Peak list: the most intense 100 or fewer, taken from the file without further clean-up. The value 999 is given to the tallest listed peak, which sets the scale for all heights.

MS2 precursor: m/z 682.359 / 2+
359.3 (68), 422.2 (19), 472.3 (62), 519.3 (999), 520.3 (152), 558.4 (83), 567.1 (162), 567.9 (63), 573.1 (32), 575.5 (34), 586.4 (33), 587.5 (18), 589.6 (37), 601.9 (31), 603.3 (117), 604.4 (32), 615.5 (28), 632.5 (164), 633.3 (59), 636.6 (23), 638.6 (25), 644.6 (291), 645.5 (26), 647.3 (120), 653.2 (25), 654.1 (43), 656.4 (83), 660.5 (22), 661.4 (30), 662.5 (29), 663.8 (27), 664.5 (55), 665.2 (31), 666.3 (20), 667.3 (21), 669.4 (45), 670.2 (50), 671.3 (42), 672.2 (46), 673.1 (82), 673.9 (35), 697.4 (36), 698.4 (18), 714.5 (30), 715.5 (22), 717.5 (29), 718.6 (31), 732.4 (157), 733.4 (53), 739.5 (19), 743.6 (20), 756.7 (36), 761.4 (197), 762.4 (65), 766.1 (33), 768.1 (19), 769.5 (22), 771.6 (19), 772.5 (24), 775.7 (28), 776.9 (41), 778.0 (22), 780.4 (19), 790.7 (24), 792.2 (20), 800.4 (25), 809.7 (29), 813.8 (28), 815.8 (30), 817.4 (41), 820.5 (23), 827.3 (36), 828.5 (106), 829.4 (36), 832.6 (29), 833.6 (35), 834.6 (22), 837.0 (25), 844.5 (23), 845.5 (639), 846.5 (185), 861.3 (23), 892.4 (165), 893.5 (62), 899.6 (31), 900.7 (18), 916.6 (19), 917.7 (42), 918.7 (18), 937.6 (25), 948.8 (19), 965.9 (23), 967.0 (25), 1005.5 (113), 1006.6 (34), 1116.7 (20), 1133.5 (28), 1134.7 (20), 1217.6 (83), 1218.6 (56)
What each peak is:
- y3 +FQK, 422.2
- y4 +P, 519.3
- y5 +I, 632.5
- y6 +E, 761.4
- y7 +M, 892.4
- y8 +L, 1005.5
- y9 +Q, 1133.5
- b3 +VMQ, 359.3
- b4 +L, 472.3
- b5 +M, 603.3
- b6 +E, 732.4
- b7 +I, 845.5
- b10 +PFQ, 1217.6
- y9-H2O²⁺, 558.4
- b7-H2O, 827.3
- b7-NH3, 828.5
- parent-H2O²⁺, 673.1
- y4+i, 520.3
- b5+i, 604.4
- y5+i, 633.3
- b6+i, 733.4
- y6+i, 762.4
- b7-NH3+i, 829.4
- b7+i, 846.5
- y7+i, 893.5
- y8+i, 1006.6
- b10+i, 1218.6
ID: VMQLMEIPFQK [99%]
Elemental formula: C62H102N14O16S2; Theoretical neutral mass: 1362.7040 Da; Share of listed intensity explained: 59%; Backbone bonds with an ion: 8 of 10; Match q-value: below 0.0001; Observed mass: 1362.703 Da; Residues the ladder does not order: V1-M2, F9-Q10

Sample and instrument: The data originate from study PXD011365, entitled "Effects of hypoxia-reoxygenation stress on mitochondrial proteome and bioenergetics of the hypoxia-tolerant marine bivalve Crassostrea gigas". Source species: Magallana gigas. Recorded for this sample: material: gill mitochondria; extract: phosphoprotein-enriched mitochondrial proteins. Digestion enzyme: trypsin. Fragment masses are of low resolution, good to about 0.5 m/z.